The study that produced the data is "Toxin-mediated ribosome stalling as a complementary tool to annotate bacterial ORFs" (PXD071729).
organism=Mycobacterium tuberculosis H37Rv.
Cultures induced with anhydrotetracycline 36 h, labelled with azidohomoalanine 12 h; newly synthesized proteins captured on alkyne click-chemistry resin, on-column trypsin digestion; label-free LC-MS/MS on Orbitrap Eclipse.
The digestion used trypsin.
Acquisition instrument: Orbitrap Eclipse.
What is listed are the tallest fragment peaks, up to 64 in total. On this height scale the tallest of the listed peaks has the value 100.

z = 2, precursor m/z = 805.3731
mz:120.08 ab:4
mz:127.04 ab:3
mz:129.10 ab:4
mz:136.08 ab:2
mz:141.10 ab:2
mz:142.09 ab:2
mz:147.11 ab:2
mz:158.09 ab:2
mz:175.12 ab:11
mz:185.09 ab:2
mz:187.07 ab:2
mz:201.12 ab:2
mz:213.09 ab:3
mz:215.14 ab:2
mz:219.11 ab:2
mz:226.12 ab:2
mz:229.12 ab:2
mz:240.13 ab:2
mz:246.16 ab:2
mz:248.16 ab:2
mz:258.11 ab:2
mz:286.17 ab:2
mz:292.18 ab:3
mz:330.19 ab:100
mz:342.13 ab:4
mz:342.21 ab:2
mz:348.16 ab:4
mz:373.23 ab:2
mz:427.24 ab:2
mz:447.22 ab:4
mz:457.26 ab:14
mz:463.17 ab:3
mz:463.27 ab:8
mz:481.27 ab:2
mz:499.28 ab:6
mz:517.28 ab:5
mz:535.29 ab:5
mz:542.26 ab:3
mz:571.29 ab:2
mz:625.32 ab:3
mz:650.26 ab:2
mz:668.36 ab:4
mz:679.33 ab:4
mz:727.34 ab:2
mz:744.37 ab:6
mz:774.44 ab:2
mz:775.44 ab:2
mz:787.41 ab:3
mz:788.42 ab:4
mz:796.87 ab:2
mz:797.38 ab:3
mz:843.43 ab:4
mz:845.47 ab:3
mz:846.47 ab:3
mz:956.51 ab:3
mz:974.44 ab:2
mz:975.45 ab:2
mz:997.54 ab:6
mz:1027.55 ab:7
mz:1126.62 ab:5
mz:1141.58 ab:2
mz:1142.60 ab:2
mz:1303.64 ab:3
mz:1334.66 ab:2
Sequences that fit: {"RVVAAYANDADEC(cam)R": "toss-up"}
Interpreted peaks:
mz:120.08 ab:4 "unknown"
mz:127.04 ab:3 "unknown"
mz:129.10 ab:4 "unknown"
mz:136.08 ab:2 "imm. Y"
mz:141.10 ab:2 "unknown"
mz:142.09 ab:2 "unknown"
mz:147.11 ab:2 "unknown"
mz:158.09 ab:2 "y1-NH3"
mz:175.12 ab:11 "y1"
mz:185.09 ab:2 "unknown"
mz:187.07 ab:2 "unknown"
mz:201.12 ab:2 "unknown"
mz:213.09 ab:3 "unknown"
mz:215.14 ab:2 "unknown"
mz:219.11 ab:2 "unknown"
mz:226.12 ab:2 "unknown"
mz:229.12 ab:2 "unknown"
mz:240.13 ab:2 "unknown"
mz:246.16 ab:2 "unknown"
mz:248.16 ab:2 "unknown"
mz:258.11 ab:2 "unknown"
mz:286.17 ab:2 "unknown"
mz:292.18 ab:3 "unknown"
mz:330.19 ab:100 "unknown"
mz:342.13 ab:4 "unknown"
mz:342.21 ab:2 "unknown"
mz:348.16 ab:4 "unknown"
mz:373.23 ab:2 "unknown"
mz:427.24 ab:2 "unknown"
mz:447.22 ab:4 "unknown"
mz:457.26 ab:14 "unknown"
mz:463.17 ab:3 "unknown"
mz:463.27 ab:8 "unknown"
mz:481.27 ab:2 "unknown"
mz:499.28 ab:6 "unknown"
mz:517.28 ab:5 "unknown"
mz:535.29 ab:5 "unknown"
mz:542.26 ab:3 "unknown"
mz:571.29 ab:2 "unknown"
mz:625.32 ab:3 "unknown"
mz:650.26 ab:2 "y5"
mz:668.36 ab:4 "unknown"
mz:679.33 ab:4 "unknown"
mz:727.34 ab:2 "unknown"
mz:744.37 ab:6 "unknown"
mz:774.44 ab:2 "unknown"
mz:775.44 ab:2 "unknown"
mz:787.41 ab:3 "unknown"
mz:788.42 ab:4 "unknown"
mz:796.87 ab:2 "prec-NH3^2"
mz:797.38 ab:3 "prec-NH3^2 isotope"
mz:843.43 ab:4 "unknown"
mz:845.47 ab:3 "b8"
mz:846.47 ab:3 "unknown"
mz:956.51 ab:3 "unknown"
mz:974.44 ab:2 "unknown"
mz:975.45 ab:2 "unknown"
mz:997.54 ab:6 "unknown"
mz:1027.55 ab:7 "unknown"
mz:1126.62 ab:5 "unknown"
mz:1141.58 ab:2 "unknown"
mz:1142.60 ab:2 "unknown"
mz:1303.64 ab:3 "unknown"
mz:1334.66 ab:2 "unknown"